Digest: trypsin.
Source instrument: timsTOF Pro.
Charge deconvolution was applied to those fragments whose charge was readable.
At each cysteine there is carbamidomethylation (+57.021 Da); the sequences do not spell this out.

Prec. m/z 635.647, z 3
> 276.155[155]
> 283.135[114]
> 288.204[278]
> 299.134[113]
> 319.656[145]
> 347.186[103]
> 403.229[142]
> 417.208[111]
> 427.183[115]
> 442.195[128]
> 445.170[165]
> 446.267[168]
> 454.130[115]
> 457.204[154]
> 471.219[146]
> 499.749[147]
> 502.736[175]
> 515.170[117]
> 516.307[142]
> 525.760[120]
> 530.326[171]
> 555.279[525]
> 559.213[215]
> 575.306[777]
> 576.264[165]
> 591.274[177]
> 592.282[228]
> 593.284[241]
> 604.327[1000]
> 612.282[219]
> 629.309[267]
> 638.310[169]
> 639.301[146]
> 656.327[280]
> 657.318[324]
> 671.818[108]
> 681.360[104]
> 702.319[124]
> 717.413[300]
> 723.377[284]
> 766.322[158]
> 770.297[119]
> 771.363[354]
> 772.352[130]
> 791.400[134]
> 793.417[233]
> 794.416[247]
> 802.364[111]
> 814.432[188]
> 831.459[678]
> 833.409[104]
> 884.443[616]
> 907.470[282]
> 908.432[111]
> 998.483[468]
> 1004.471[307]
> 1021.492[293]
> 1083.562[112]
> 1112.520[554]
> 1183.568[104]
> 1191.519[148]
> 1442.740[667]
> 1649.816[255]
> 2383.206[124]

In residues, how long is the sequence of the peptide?
Length: 17 residues.

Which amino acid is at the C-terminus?
Lysine, written K.

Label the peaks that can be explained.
{"y2": 276.155, "b6-H2O++": 319.656, "y3": 347.186, "internal DDPV": 427.183, "y4": 446.267, "internal N[Deamidated]LNN": 457.204, "b9++": 499.749, "y9-NH3++": 502.736, "b5": 555.279, "y5": 575.306, "b11++": 592.282, "b6-H2O": 638.310, "b6-NH3": 639.301, "b6": 656.327, "b7": 771.363, "y7": 793.417, "b8": 884.443, "y8": 907.470, "b9": 998.483, "y9-NH3": 1004.471, "y9": 1021.492, "b10": 1112.520, "b11": 1183.568}

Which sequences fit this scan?
KDDPVTN[Deamidated]LNNAFEVAEK [98%]

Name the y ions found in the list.
y2, y3, y4, y5, y7, y8 and y9.

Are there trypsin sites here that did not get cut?
Cleavage did not occur after K1; the total is 1.

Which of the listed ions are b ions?
b5, b6, b7, b8, b9, b10 and b11.